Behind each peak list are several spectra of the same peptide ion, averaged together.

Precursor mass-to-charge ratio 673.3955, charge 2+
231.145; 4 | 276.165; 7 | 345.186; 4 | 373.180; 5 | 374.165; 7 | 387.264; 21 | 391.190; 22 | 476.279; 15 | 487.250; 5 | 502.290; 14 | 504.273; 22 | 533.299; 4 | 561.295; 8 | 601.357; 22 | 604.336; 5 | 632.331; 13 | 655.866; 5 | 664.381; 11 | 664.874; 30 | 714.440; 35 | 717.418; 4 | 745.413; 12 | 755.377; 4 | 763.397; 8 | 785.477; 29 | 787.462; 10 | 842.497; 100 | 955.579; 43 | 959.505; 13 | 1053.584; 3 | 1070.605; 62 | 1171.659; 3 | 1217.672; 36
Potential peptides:
#1 KFDLGALVDLVR (0.99)
Modified residues: none | Monoisotopic mass: 1344.7765 Da | Order not fixed by the main ion series: L10-V11
Fragment ions: [(387.26, "y3"), (502.29, "y4"), (601.36, "y5"), (714.44, "y6"), (785.48, "y7"), (842.50, "y8"), (955.58, "y9"), (1070.61, "y10"), (1217.67, "y11"), (276.17, "b2"), (391.19, "b3"), (504.27, "b4"), (561.30, "b5"), (632.33, "b6"), (745.41, "b7"), (959.51, "b9"), (1171.66, "b11"), (1053.58, "y10-NH3"), (373.18, "b3-H2O"), (374.17, "b3-NH3"), (487.25, "b4-NH3"), (476.28, "a4"), (533.30, "a5"), (604.34, "a6"), (717.42, "a7"), (664.38, "p-H2O^2"), (664.87, "p-NH3^2")]

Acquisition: Taxon: Zea mays. Fragmentation used: CID.